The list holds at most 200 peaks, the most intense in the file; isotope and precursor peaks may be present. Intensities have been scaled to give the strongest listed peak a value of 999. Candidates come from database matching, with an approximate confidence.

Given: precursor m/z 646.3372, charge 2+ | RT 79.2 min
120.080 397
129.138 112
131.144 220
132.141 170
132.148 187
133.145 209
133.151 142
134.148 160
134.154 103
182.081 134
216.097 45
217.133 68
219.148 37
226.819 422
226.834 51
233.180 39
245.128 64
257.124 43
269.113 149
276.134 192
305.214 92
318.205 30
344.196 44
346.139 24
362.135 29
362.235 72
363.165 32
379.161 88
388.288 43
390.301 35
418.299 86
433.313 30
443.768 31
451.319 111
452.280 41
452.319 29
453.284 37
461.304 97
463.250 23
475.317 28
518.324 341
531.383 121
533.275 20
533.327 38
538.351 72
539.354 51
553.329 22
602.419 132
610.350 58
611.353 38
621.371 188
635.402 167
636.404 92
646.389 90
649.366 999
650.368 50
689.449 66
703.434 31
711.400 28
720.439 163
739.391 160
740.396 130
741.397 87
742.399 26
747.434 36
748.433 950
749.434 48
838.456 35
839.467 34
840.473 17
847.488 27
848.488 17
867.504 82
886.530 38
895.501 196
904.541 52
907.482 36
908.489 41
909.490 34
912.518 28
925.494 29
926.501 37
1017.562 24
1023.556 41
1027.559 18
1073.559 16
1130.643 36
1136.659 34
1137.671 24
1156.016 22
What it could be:
#1 (tmtpro)-GVGMVFQSY [near certain, 99%]
PTMs: a TMTpro tag on the N-terminus | Molecular formula: C53[13C]7H91N11[15N]2O16S | Calculated monoisotopic mass: 1290.6603 Da | Bond coverage: 8 of 8 | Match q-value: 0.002 | Termini: one end was not made by the enzyme
Peak identities:
| m/z | ion |
|---|---|
| 182.08 | y1 +Y |
| 269.11 | y2 +S |
| 362.24 | b1 +(tmtpro)-G |
| 461.30 | b2 +V |
| 518.32 | b3 +G |
| 649.37 | b4 +M |
| 748.43 | b5 +V |
| 895.50 | b6 +F |
| 1023.56 | b7 +Q |
| 379.16 | y3-H2O |
| 433.31 | a2 |
| 621.37 | a4 |
| 720.44 | a5 |
| 867.50 | a6 |
| 216.10 | int. QS |
| 276.13 | int. FQ |
| 363.17 | int. FQS |
| 120.08 | immonium F |
| 305.21 | whole tag |
| 129.14 | tag reporter |
| 131.14 | tag reporter |
| 132.14 | tag reporter |
| 132.15 | tag reporter |
| 133.15 | tag reporter |
| 133.15 | tag reporter |
| 134.15 | tag reporter |
| 134.15 | tag reporter |
| 650.37 | b4+i |
| 749.43 | b5+i |

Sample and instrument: Proteins were cut into peptides with trypsin. The instrument used was Orbitrap Fusion Lumos.